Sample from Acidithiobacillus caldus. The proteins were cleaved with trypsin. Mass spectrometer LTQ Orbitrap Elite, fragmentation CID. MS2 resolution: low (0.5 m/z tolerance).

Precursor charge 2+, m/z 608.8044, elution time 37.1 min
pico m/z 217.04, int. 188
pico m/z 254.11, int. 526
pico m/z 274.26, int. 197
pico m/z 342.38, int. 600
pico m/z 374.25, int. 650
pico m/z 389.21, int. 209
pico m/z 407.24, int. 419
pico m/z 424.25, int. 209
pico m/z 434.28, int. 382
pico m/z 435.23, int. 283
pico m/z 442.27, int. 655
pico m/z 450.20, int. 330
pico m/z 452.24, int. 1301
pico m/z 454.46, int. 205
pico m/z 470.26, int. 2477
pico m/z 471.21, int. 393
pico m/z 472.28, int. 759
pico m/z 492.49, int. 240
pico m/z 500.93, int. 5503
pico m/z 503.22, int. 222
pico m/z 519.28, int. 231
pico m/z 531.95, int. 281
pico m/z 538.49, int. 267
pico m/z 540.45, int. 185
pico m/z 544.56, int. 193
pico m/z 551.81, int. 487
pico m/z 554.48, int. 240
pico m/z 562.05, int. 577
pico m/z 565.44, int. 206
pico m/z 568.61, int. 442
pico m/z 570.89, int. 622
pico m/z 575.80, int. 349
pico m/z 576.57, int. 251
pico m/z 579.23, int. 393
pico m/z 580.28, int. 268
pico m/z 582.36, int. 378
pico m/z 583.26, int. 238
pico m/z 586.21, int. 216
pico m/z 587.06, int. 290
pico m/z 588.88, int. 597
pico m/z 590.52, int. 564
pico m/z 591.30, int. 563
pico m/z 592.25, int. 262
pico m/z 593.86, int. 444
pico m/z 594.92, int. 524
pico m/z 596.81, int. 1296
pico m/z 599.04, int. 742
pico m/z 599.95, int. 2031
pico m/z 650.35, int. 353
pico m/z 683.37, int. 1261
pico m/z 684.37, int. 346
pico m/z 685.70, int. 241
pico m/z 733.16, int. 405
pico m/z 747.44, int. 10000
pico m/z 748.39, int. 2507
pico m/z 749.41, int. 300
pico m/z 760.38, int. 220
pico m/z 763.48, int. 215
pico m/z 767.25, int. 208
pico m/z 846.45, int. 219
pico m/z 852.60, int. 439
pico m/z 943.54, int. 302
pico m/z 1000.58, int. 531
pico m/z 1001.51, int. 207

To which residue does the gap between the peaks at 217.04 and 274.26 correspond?
Measured gap 57.22 versus residue mass 57.02: a match to glycine (G).

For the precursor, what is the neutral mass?
1215.594 Da [(m/z − 1.00728) × 2].

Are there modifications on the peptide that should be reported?
No reportable modification.

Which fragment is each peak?
450.20 y3 +QFR, 579.23 y4 +E, 650.35 y5 +A, 747.44 y6 +P, 846.45 y7 +V, 943.54 y8 +P, 1000.58 y9 +G, 500.93 y9++, 217.04 b2 +SE, 274.26 b3 +G, 470.26 b5 +PV, 767.25 b8 +PAE, 452.24 b5-H2O, 599.95 p-H2O++, 471.21 b5 iso1, 748.39 y6 iso1, 1001.51 y9 iso1

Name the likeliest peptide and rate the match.
SEGPVPAEQFR [high]

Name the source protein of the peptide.
30S ribosomal protein S1 (BAE27_06585, A0A1E7YN56), residues 53 to 63.